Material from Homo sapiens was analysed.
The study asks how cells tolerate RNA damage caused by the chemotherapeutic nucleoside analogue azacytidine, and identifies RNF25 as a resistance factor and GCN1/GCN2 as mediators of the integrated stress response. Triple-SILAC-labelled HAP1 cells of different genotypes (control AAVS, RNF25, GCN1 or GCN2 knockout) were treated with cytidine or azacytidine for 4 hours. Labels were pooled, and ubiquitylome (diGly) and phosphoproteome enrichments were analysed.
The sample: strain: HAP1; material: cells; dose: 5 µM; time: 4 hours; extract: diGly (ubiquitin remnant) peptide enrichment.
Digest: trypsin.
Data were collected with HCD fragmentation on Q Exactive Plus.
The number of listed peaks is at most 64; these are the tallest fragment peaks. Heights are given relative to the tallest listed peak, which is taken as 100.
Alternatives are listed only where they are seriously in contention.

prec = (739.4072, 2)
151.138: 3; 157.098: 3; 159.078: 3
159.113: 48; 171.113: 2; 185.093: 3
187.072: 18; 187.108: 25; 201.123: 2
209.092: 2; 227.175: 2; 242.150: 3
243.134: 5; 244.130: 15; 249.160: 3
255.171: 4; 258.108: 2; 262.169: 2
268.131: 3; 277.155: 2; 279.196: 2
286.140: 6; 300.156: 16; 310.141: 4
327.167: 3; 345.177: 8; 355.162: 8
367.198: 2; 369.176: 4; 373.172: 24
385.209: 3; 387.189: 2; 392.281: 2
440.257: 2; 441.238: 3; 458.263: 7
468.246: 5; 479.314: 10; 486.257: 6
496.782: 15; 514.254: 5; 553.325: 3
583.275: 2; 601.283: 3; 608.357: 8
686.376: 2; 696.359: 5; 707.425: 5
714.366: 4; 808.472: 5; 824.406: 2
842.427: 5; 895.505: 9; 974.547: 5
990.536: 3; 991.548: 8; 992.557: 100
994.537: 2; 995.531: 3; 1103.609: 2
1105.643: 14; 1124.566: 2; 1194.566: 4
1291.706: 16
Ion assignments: 151.138 [y1] | 157.098 [internal VG] | 159.078 [internal GE-CO] | 159.113 [a2] | 185.093 [internal PS] | 187.072 [internal GE] | 187.108 [b2] | 201.123 [internal TV] | 242.150 [internal LQ] | 243.134 [internal EL] | 244.130 [b3] | 262.169 [y2-NH3] | 268.131 [internal VGE-H2O] | 279.196 [y2] | 286.140 [internal VGE] | 300.156 [internal GEL] | 345.177 [a4] | 355.162 [b4-H2O] | 373.172 [b4] | 385.209 [internal PSTV] | 392.281 [y3] | 458.263 [a5] | 468.246 [b5-H2O] | 479.314 [y4] | 486.257 [b5] | 496.782 [y9(2+)] | 514.254 [internal PSTVE] | 553.325 [y10(2+)] | 601.283 [internal PSTVES] | 608.357 [y5] | 707.425 [y6] | 808.472 [y7] | 895.505 [y8] | 974.547 [y9-H2O] | 992.557 [y9] | 1105.643 [y10] | 1291.706 [y12]
Likeliest peptide: SVGELPSTVESLQK(+4.03) 0.99
PTMs: a SILAC label on K14 | Chemical formula: C63H104[2H]4N16O24 | Theoretical neutral mass: 1476.7973 Da | Explained intensity: 84% | Neutral mass: 1476.800 Da